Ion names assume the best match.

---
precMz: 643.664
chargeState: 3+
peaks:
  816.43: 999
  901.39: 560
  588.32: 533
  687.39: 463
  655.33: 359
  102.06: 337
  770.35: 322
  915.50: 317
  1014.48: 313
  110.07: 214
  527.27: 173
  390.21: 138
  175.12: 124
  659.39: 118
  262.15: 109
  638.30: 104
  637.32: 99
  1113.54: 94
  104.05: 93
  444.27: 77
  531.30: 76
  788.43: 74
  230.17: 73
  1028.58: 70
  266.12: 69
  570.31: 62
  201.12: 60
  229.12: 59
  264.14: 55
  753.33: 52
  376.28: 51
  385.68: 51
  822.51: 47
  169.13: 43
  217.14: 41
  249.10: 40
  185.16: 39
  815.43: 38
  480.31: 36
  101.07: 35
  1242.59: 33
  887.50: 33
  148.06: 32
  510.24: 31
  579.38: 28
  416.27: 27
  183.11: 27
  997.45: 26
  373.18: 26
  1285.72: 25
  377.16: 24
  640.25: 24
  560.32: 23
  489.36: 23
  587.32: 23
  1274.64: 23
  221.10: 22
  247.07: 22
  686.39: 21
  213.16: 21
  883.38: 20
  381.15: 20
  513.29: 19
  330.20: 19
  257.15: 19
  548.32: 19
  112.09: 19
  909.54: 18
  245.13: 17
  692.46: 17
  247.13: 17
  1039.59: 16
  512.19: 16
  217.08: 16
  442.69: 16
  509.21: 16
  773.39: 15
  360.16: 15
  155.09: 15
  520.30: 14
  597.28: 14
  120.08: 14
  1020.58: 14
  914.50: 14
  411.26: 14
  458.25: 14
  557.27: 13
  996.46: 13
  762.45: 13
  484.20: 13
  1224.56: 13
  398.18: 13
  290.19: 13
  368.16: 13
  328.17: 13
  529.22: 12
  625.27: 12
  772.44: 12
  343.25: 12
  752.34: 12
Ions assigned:
175.12 y1
262.15 y2
390.21 y3
527.27 y4
264.14 y4^2+
655.33 y5
328.17 y5^2+
770.35 y6
385.68 y6^2+
901.39 y7
1014.48 y8
1113.54 y9
557.27 y9^2+
1242.59 y10
444.27 b2
531.30 b3
588.32 b4
687.39 b5
816.43 b6
915.50 b7
1028.58 b8
1274.64 b10
373.18 y3-NH3
510.24 y4-NH3
637.32 y5-H2O
638.30 y5-NH3
752.34 y6-H2O
753.33 y6-NH3
883.38 y7-H2O
442.69 y7-NH3^2+
996.46 y8-H2O
997.45 y8-NH3
513.29 b3-H2O
570.31 b4-H2O
416.27 a2
560.32 a4
659.39 a5
788.43 a6
887.50 a7
185.16 internal-VL-CO
201.12 internal-VE-CO
213.16 internal-VL
217.14 internal-LM-CO
229.12 internal-VE
245.13 internal-LM
247.07 internal-MD
266.12 internal-QH
360.16 internal-LMD
381.15 internal-DQH
509.21 internal-DQHQ
512.19 internal-MDQH
101.07 imm(Q)
102.06 imm(E)
104.05 imm(M)
110.07 imm(H)
112.09 imm(R-NH3)
230.17 cleaved tag
Best match: [TMT6plex]-DVSGVEVLMDQHQSR
Estimated probability: 99%
Alternative assignments: none
Modified residues: a TMT 6/10/11-plex tag on the N-terminus
Chemical formula: C77[13C]4H134N23[15N]O28S
Matched intensity: 88%
Residues whose order the peaks leave open: D1-V2

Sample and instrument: The analysed material came from Nematostella vectensis. The digest was prepared with trypsin. Data were collected on Q Exactive.